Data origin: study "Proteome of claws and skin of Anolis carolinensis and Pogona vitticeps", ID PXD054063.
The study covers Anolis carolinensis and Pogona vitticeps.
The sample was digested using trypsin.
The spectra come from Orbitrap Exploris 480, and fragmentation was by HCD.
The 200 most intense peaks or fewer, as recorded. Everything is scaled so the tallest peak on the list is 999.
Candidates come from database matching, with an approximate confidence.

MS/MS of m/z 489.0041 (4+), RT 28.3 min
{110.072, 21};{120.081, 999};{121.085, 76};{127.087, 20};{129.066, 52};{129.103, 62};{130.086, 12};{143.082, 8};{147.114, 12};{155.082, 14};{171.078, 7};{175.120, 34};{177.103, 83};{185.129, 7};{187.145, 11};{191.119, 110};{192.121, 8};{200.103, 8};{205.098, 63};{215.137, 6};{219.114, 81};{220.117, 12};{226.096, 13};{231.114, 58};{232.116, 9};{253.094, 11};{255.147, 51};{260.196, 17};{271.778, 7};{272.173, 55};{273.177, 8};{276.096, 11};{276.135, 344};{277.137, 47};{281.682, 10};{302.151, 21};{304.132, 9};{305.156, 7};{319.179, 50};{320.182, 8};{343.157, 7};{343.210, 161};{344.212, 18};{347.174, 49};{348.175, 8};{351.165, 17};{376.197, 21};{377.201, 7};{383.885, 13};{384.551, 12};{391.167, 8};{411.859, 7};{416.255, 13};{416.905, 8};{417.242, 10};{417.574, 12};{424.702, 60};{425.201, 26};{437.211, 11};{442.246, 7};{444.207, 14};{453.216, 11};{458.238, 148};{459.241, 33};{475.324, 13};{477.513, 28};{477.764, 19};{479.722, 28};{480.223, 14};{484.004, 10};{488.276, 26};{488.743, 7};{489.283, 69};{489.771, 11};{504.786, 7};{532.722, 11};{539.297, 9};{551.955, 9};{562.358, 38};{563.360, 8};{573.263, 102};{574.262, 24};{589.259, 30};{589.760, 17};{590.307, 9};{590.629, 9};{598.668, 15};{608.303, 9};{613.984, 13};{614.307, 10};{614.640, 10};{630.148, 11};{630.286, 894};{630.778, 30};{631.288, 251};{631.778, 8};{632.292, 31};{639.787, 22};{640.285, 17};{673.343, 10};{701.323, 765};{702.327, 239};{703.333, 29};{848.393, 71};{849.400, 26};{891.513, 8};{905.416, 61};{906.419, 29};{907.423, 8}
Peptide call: LADHIC[Carbamidomethyl]SHQDTISSKLK, probable
Mods: carbamidomethylation on C6
Formula: C82H137N25O28S
Intensity explained: 7%
Precursor neutral mass: 1951.987 Da
Ions assigned: y1 +K 147.114, y2 +L 260.196, y4 +SK 475.324, y5 +S 562.358, y5^2+ 281.682, y8 +DTI 891.513, y14^3+ 551.955, y15^3+ +D 590.307, y16^3+ +A 613.984, b2 +LA 185.129, b4 +DH 437.211, b4^2+ 219.114, b10^2+ 589.259, b11^2+ +T 639.787, y1-H2O 129.103, y1-NH3 130.086, b11-H2O^2+ 630.778, Imm-H 110.072, y5 13C 563.360, b10^2+ 13C 589.760, b11^2+ 13C 640.285